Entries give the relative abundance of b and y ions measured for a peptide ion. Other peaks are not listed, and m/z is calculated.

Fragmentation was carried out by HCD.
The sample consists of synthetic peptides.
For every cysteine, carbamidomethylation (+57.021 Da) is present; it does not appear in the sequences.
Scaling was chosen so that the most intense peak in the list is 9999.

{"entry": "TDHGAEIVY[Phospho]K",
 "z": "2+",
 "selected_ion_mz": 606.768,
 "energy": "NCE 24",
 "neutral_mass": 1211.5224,
 "moz": [147.1128, 217.0819, 354.1408, 390.1425, 411.1623, 482.1994, 489.2109, 498.7311, 556.2446, 602.2949, 611.2420, 724.3260, 731.3375, 802.3746, 823.3945, 859.3961, 996.4550, 1066.4241],
 "y": [400, 100, 1800, 2099, 500, 500, 900, 9999, 1100, 700, 700, 1000, 500, 800, 1400, 3501, 400, 600],
 "assignment": ["y1", "b2", "b3", "y2", "b4", "b5", "y3", "y8 2+", "y9 2+", "y4", "b6", "b7", "y5", "y6", "b8", "y7", "y8", "b9"]}

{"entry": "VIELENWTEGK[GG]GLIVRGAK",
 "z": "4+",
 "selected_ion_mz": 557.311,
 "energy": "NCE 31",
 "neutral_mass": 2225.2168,
 "moz": [147.1128, 213.1598, 216.1399, 218.1499, 265.6741, 275.1714, 322.2161, 342.2024, 378.7581, 407.2689, 414.5823, 431.2725, 448.2649, 455.2864, 510.2913, 528.3378, 530.3409, 548.3057, 556.8486, 584.3290, 591.3198, 621.3699, 629.0145, 643.4250, 651.3582, 670.3654, 671.8937, 672.0287, 698.3719, 709.7234, 764.9333, 813.5305, 821.9548, 886.4761, 943.0181, 1007.5394, 1112.6898, 1241.7324, 1342.7802],
 "y": [1000, 5297, 700, 100, 100, 400, 300, 1400, 300, 800, 100, 600, 300, 300, 500, 700, 1200, 600, 4299, 300, 300, 4199, 800, 1600, 200, 200, 9999, 300, 500, 200, 4899, 1000, 5600, 5000, 1700, 600, 300, 200, 200],
 "assignment": ["y1", "b2", "y4 2+", "y2", "y5 2+", "y3", "y6 2+", "b3", "y7 2+", "y8 2+", "y11 3+", "y4", "y12 3+", "b4", "y13 3+", "y9 2+", "y5", "y14 3+", "y10 2+", "b5", "y15 3+", "y11 2+", "y16 3+", "y6", "b16 3+", "b17 3+", "y12 2+", "y17 3+", "b6", "y18 3+", "y13 2+", "y8", "y14 2+", "y15 2+", "y16 2+", "y17 2+", "y10", "y11", "y12"]}

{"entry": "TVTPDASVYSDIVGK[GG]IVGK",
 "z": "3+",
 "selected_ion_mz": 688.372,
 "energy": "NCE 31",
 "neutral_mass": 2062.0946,
 "moz": [147.1128, 201.1234, 204.1343, 302.1711, 303.2027, 358.2267, 407.7609, 416.2867, 464.3029, 585.2878, 646.8641, 658.4246, 715.4461, 739.9143, 771.3883, 775.4329, 814.5145, 832.9464, 881.4727, 927.5986, 931.9965, 1042.6255, 1129.6576, 1136.5106, 1292.7208, 1391.7893, 1478.8213],
 "y": [800, 9999, 3300, 3601, 1999, 300, 1200, 1500, 400, 200, 300, 1100, 8700, 200, 600, 500, 6201, 400, 7997, 1300, 6401, 1600, 2400, 800, 3200, 400, 700],
 "assignment": ["y1", "b2", "y2", "b3", "y3", "y6 2+", "y7 2+", "y4", "y8 2+", "b6", "y11 2+", "y5", "y6", "y13 2+", "b8", "y14 2+", "y7", "y15 2+", "y16 2+", "y8", "y17 2+", "y9", "y10", "b11", "y11", "y12", "y13"]}

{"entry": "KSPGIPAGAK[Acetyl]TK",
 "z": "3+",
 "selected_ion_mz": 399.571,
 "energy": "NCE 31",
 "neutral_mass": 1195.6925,
 "moz": [147.1128, 157.0972, 216.1343, 242.1499, 248.1605, 290.6763, 326.1949, 357.7109, 370.2085, 418.2660, 483.2926, 489.3031, 546.3246, 617.3617, 714.4145],
 "y": [400, 100, 300, 300, 1500, 300, 200, 6801, 2900, 1999, 6000, 1000, 9398, 9999, 3000],
 "assignment": ["y1", "b3 2+", "b2", "b5 2+", "y2", "b6 2+", "b7 2+", "y7 2+", "b4", "y3", "b5", "y4", "y5", "y6", "y7"]}

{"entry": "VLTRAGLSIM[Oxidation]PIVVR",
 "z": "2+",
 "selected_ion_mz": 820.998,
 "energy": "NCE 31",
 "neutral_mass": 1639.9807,
 "moz": [175.1190, 470.3085, 583.3926, 1058.6027],
 "y": [9999, 2500, 2500, 2500],
 "assignment": ["y1", "b4", "y5", "b10"]}

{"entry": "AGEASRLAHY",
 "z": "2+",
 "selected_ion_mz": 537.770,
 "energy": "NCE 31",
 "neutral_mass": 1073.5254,
 "moz": [129.0659, 182.0812, 258.1085, 286.6430, 319.1401, 329.1456, 343.1850, 373.7008, 378.7036, 390.1772, 409.2194, 447.2330, 473.7407, 502.2514, 503.2613, 572.2787, 659.3624, 685.3628, 746.3944, 756.3999, 817.4315, 893.4588, 946.4741, 1003.4955],
 "y": [1631, 2610, 2500, 109, 6088, 435, 326, 217, 543, 1413, 1631, 9130, 1739, 4238, 326, 1087, 435, 1631, 1522, 9999, 2282, 1305, 652, 652],
 "assignment": ["b2", "y1", "b3", "b6 2+", "y2", "b4", "b7 2+", "y6 2+", "b8 2+", "y3", "y7 2+", "b9 2+", "y8 2+", "y9 2+", "y4", "b6", "y5", "b7", "y6", "b8", "y7", "b9", "y8", "y9"]}

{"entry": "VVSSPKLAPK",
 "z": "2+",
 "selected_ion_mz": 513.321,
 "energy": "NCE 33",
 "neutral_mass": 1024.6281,
 "moz": [147.1128, 199.1441, 244.1656, 286.1761, 315.2027, 327.2209, 370.7369, 414.2529, 428.2867, 463.7871, 653.4344, 711.4399, 740.4665, 782.4771, 827.4985, 926.5670],
 "y": [1800, 3300, 2500, 600, 800, 600, 600, 1400, 700, 1800, 3100, 500, 1100, 1400, 9999, 1400],
 "assignment": ["y1", "b2", "y2", "b3", "y3", "y6 2+", "y7 2+", "y8 2+", "y4", "y9 2+", "y6", "b7", "y7", "b8", "y8", "y9"]}

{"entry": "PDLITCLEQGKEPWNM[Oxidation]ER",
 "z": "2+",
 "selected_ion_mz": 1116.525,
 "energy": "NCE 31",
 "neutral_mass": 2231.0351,
 "moz": [175.1190, 213.0870, 304.1616, 326.1711, 439.2551, 451.1969, 540.3028, 565.2399, 700.3334, 813.4175, 848.3719, 897.4009, 942.4601, 977.4146, 1010.4850, 1067.9984, 1070.5187, 1105.5095, 1162.5310, 1255.6351, 1290.5896, 1384.6777, 1419.6321, 1532.7162, 1692.7468, 1793.7946],
 "y": [1860, 4187, 698, 9999, 1860, 465, 930, 698, 1163, 930, 6044, 465, 1163, 1860, 233, 465, 698, 233, 1860, 465, 1163, 1628, 1163, 465, 465, 465],
 "assignment": ["y1", "b2", "y2", "b3", "b4", "y3", "b5", "y4", "b6", "b7", "y6", "y14 2+", "b8", "y7", "y16 2+", "y17 2+", "b9", "y8", "y9", "b11", "y10", "b12", "y11", "y12", "y13", "y14"]}

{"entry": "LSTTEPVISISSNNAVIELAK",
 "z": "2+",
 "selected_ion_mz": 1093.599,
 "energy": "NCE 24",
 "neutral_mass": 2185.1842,
 "moz": [147.1128, 218.1499, 331.2340, 403.2187, 460.2766, 532.2613, 573.3607, 629.3141, 672.4291, 728.3825, 729.9117, 743.4662, 827.9724, 841.4666, 857.5091, 892.4937, 928.4986, 943.0175, 971.5520, 993.5413, 1037.0574, 1041.5826, 1058.5841, 1128.6146, 1145.6161, 1258.7002, 1329.6897, 1345.7322, 1458.8163, 1514.7697, 1557.8846, 1613.8381, 1654.9374, 1726.9221, 1783.9800],
 "y": [300, 700, 900, 100, 1600, 3501, 1400, 300, 500, 2099, 100, 300, 9101, 3601, 500, 1300, 1100, 400, 900, 800, 100, 900, 2199, 700, 8598, 3000, 100, 9999, 3601, 200, 400, 400, 9799, 300, 400],
 "assignment": ["y1", "y2", "y3", "b4", "y4", "b5", "y5", "b6", "y6", "b7", "y14 2+", "y7", "y16 2+", "b8", "y8", "y17 2+", "b9", "y18 2+", "y9", "y19 2+", "y20 2+", "b10", "y10", "b11", "y11", "y12", "b13", "y13", "y14", "b15", "y15", "b16", "y16", "b17", "y17"]}